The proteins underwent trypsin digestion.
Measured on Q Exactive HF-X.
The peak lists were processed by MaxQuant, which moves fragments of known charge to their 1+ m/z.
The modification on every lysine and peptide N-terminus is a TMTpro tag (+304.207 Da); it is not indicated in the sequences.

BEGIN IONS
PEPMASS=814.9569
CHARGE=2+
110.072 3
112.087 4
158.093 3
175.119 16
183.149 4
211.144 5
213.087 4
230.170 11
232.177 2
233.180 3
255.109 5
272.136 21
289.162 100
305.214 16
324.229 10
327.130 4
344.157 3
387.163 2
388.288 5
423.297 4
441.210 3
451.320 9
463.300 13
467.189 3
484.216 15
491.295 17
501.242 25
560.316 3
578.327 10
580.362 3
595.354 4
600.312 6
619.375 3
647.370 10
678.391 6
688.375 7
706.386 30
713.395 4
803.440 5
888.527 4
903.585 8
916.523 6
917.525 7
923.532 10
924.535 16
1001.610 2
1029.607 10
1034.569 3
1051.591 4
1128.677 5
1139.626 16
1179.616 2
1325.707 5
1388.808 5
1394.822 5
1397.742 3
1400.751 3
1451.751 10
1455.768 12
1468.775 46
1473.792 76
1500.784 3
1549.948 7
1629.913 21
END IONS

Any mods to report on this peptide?
Nope.

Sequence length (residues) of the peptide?
Residue count: 11.

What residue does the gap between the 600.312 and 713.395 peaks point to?
Gap of 113.083 observed, consistent with residue mass 113.084 for leucine or isoleucine (L/I).

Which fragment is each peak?
289.162 = y2, 706.386 = b3, 501.242 = y4, 272.136 = y2-NH3, 491.295 = b1, 305.214 = cleaved tag, 175.119 = y1, 484.216 = y4-NH3, 463.300 = a1, 578.327 = b2, 324.229 = PLL internal, 1029.607 = b6, 923.532 = y8, 688.375 = b3-H2O, 600.312 = y5, 678.391 = a3, 916.523 = b5, 211.144 = PL internal, 803.440 = b4, 1128.677 = b7, 1051.591 = y9, 183.149 = PL-CO internal, 888.527 = a5, 713.395 = y6, 112.087 = imm R-NH3, 423.297 = PLLV internal, 327.130 = PDN internal, 213.087 = PD internal, 1034.569 = y9-NH3, 158.093 = y1-NH3, 560.316 = b2-H2O, 387.163 = y3-NH3, 1001.610 = a6

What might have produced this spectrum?
WSQPLLVPDNR
ID confidence: 0.99